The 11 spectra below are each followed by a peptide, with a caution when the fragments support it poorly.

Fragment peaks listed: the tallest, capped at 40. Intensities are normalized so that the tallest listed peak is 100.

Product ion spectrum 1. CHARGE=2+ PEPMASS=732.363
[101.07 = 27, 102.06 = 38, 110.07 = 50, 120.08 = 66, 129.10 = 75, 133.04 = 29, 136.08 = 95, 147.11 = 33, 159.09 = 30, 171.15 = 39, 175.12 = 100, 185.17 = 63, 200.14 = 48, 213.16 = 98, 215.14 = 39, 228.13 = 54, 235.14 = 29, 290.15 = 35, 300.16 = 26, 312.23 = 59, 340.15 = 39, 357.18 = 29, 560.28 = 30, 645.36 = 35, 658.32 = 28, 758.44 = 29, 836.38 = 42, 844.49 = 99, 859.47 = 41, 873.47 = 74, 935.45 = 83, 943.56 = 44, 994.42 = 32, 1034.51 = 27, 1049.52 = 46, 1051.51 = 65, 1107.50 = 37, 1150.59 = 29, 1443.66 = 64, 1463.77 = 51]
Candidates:
- DNC[Carbamidomethyl]EVLTENIVR isolated at M+2, probability 50%
- PESQRFTNESLR, probability 5%
Peak assignments (first sequence):
102.06,immonium E
133.04,immonium C(cam)
175.12,y1
844.49,y7
943.56,y8

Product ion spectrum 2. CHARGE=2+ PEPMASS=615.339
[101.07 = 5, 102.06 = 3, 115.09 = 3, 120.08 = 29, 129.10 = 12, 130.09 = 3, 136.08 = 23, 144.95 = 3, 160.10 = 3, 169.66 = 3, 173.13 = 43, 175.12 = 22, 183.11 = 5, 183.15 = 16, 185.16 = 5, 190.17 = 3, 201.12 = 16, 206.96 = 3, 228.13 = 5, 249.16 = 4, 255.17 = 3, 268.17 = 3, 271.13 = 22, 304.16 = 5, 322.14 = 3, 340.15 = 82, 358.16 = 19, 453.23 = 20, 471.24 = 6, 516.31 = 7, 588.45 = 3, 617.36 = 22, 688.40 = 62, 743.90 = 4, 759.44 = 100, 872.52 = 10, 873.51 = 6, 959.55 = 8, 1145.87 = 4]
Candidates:
- [Formyl]-ELSLAATLVER, probability 85%
Modified residues: formylation on the N-terminus
Theoretical neutral mass: 1228.6663 Da
Share of listed intensity explained: 76%
Bonds covered: 8 of 10
Peak assignments:
102.06,immonium E
173.13,int. LS-CO
175.12,y1
183.11,int. LS-H2O
201.12,int. LS
271.13,b2
304.16,y2
340.15,b3-H2O
358.16,b3
453.23,b4-H2O
471.24,b4
516.31,y4
617.36,y5
688.40,y6
759.44,y7
872.52,y8
959.55,y9

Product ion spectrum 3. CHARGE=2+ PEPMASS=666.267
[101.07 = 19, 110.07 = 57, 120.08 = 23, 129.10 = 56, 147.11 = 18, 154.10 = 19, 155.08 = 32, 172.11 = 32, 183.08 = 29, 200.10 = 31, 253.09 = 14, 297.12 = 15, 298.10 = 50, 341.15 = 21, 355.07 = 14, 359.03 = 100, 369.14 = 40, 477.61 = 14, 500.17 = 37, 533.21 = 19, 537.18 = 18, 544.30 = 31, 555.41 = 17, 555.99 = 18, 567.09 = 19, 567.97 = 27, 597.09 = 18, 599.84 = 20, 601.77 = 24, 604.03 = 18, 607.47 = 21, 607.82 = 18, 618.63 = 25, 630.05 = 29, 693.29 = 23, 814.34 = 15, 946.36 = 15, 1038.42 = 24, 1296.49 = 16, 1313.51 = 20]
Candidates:
- QADAANNFHDND, probability 80%
Peak assignments:
101.07,a1
110.07,immonium H
120.08,immonium F
172.11,a2
183.08,b2-NH3
200.10,b2
297.12,b3-H2O
298.10,b3-NH3
369.14,b4-NH3
500.17,y4
814.34,b8-H2O
946.36,y8

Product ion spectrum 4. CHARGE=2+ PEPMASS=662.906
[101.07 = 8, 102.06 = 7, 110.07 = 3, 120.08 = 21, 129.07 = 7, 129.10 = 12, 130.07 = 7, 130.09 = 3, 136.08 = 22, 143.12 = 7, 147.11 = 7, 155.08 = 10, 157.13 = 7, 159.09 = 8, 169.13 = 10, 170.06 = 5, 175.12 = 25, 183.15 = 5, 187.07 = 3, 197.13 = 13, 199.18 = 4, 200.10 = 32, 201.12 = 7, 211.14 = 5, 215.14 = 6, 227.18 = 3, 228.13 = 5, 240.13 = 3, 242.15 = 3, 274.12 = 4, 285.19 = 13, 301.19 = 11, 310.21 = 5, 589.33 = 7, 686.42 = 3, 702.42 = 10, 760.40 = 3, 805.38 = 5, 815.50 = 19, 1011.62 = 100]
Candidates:
- AGAIPVLLSVLDR isolated at M+1, probability 99%
Modified residues: none
Theoretical neutral mass: 1322.7922 Da
Share of listed intensity explained: 60%
Bonds covered: 7 of 12
Peak assignments:
101.07,a2
129.07,b2
169.13,int. PV-CO
175.12,y1
183.15,int. IP-CO
197.13,int. PV
199.18,int. LL-CO
200.10,b3
201.12,int. LS
211.14,int. IP
227.18,int. LL
242.15,int. GAI
310.21,int. IPV
589.33,y5
702.42,y6
815.50,y7
1011.62,y9

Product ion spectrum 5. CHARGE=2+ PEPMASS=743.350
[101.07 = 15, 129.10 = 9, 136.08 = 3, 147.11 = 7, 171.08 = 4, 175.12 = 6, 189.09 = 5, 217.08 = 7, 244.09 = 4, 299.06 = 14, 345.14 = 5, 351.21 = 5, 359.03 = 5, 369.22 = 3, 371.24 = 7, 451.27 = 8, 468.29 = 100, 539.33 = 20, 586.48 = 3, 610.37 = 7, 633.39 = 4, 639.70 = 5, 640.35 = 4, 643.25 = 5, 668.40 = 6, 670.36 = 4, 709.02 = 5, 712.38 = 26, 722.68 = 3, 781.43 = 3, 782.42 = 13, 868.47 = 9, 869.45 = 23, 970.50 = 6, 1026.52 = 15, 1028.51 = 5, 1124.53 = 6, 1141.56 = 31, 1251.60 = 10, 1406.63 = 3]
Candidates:
- TDQNGTSN[Deamidated]GAAPPRV, probability 85%
- TDQN[Deamidated]GTSNGAAPPRV, probability 5%
Modified residues: deamidation on N8
Theoretical neutral mass: 1484.6855 Da
Share of listed intensity explained: 64%
Bonds covered: 9 of 14
Peak assignments (first sequence):
101.07,immonium Q
189.09,a2
217.08,b2
244.09,int. DQ
345.14,b3
351.21,int. PPR
371.24,y3
451.27,y4-NH3
468.29,y4
539.33,y5
610.37,y6
782.42,y8
869.45,y9
970.50,y10
1124.53,y12-NH3
1141.56,y12
1251.60,y13-H2O

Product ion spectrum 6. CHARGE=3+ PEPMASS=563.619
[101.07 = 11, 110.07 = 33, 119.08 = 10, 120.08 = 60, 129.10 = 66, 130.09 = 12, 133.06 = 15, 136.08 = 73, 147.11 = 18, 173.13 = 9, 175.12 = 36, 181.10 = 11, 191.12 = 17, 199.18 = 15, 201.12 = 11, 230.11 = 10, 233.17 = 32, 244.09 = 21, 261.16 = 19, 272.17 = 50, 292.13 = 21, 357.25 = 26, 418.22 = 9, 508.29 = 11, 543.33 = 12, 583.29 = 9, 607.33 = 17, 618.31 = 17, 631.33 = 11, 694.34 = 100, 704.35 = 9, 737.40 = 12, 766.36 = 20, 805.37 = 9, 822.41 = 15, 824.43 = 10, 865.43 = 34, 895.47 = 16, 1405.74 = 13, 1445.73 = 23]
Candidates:
- FAPGHGLYTHM[Oxidation]TALR isolated at M+1, probability 25%
Peak assignments:
110.07,immonium H
120.08,immonium F
136.08,immonium Y
175.12,y1
191.12,a2
543.33,y5-CH4SO
607.33,y5
1405.74,y13-CH4SO

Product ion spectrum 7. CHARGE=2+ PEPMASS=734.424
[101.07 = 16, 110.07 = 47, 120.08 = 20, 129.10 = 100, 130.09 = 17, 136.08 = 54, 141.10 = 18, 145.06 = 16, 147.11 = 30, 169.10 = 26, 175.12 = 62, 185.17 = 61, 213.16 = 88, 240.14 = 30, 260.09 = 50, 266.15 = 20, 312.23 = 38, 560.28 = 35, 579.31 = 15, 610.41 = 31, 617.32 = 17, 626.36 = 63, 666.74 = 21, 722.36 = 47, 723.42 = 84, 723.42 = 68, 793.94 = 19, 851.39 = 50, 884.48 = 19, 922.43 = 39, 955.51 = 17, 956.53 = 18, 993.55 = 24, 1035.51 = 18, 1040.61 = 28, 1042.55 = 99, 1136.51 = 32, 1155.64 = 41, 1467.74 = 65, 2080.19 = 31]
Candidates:
- LVVISANC[Carbamidomethyl]PPIRK isolated at M+1, probability 90%
Modified residues: carbamidomethylation on C8
Theoretical neutral mass: 1465.8439 Da
Share of listed intensity explained: 34%
Bonds covered: 7 of 12
Peak assignments:
129.10,y1-H2O
130.09,y1-NH3
147.11,y1
185.17,a2
213.16,b2
312.23,b3
610.41,y5
884.48,y7
955.51,y8
1042.55,y9
1155.64,y10

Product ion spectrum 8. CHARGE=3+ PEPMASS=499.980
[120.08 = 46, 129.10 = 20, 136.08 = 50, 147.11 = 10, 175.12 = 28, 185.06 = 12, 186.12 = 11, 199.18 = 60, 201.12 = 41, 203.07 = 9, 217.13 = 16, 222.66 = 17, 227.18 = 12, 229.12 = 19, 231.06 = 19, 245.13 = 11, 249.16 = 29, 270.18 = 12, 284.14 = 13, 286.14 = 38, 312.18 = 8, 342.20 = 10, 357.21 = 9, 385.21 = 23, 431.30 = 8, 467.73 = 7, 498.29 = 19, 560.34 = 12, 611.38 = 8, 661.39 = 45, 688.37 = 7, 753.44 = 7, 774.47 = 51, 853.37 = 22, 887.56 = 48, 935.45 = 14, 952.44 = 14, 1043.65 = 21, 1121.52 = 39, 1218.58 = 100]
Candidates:
- LIDIGVILTEK[Carbamidomethyl]VK, probability 70%
Peak assignments:
129.10,y1-H2O
147.11,y1
199.18,a2
227.18,b2
270.18,int. IGV
286.14,int. DIG
342.20,b3
385.21,int. DIGV
431.30,y3
560.34,y4
611.38,b6
661.39,y5
774.47,y6
887.56,y7
1043.65,y9

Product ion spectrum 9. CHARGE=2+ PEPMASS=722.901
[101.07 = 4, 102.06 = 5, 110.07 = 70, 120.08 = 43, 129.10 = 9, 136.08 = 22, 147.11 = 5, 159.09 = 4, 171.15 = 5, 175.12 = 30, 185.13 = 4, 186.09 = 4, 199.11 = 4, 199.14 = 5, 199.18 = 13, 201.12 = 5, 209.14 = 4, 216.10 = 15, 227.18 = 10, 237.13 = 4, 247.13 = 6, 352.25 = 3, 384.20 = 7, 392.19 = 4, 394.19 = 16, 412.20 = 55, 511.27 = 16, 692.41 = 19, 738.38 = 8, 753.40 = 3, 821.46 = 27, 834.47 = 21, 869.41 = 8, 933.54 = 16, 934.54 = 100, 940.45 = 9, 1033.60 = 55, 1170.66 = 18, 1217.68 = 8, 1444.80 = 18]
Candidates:
- [Formyl]-VFHVLEYLQLR, probability 75%
Peak assignments:
101.07,immonium Q
102.06,immonium E
110.07,immonium H
120.08,immonium F
136.08,immonium Y
175.12,y1
209.14,int. HV-CO
237.13,int. HV
384.20,a3
394.19,b3-H2O
412.20,b3
511.27,b4
692.41,y5
753.40,b6
821.46,y6
934.54,y7
1033.60,y8
1170.66,y9
1444.80,precursor

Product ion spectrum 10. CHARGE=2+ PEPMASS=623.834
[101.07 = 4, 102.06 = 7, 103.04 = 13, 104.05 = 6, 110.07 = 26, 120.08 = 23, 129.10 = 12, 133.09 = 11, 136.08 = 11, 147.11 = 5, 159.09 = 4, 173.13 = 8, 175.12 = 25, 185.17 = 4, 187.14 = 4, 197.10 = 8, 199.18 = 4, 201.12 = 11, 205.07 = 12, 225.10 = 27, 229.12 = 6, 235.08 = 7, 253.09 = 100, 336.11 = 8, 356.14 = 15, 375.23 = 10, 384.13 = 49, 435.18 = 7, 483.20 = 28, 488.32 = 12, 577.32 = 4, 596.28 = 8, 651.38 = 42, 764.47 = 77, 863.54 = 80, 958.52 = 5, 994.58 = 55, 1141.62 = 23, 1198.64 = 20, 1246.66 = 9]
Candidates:
- [Formyl]-SHMVLYITVR, probability 75%
- S[Formyl]HMVLYITVR, probability 15%
Peak assignments (first sequence):
104.05,immonium M
110.07,immonium H
136.08,immonium Y
173.13,int. TV-CO
175.12,y1
201.12,int. TV
225.10,a2
235.08,b2-H2O
253.09,b2
356.14,a3
375.23,y3
384.13,b3
483.20,b4
488.32,y4
596.28,b5
651.38,y5
764.47,y6
863.54,y7
994.58,y8
1246.66,precursor

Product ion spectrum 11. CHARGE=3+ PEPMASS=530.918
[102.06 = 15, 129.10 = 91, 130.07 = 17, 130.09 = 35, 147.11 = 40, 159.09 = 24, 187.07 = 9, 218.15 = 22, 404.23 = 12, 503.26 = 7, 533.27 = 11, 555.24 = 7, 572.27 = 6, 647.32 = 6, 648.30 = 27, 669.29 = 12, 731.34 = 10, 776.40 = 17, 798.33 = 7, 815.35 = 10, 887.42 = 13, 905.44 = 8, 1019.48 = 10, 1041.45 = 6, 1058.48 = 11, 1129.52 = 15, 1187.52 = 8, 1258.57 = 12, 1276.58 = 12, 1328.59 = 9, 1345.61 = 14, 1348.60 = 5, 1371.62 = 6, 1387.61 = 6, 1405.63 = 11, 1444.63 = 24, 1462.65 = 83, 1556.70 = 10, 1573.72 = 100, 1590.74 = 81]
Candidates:
- KGEEQNEKDQ[Deamidated]WAK, probability 99%
Modified residues: deamidation on Q10
Theoretical neutral mass: 1589.7322 Da
Share of listed intensity explained: 76%
Bonds covered: 11 of 12
Peak assignments:
102.06,immonium E
129.10,y1-H2O
130.09,y1-NH3
147.11,y1
159.09,immonium W
187.07,int. GE
218.15,y2
404.23,y3
533.27,y4
555.24,b5-NH3
572.27,b5
648.30,y5
669.29,b6-NH3
776.40,y6
798.33,b7-NH3
815.35,b7
887.42,y7-H2O
905.44,y7
1019.48,y8
1041.45,b9-NH3
1058.48,b9
1187.52,b10
1258.57,y10-H2O
1276.58,y10
1387.61,y11-H2O
1405.63,y11
1444.63,b12
1462.65,y12
1590.74,precursor

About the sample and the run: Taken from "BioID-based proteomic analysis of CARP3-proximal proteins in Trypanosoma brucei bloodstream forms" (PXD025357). Origin (species): Trypanosoma brucei. The digesting enzyme was trypsin. The instrument was Q Exactive. Peaks come from MaxQuant's processed lists, in which most multiply charged fragments are given as 1+.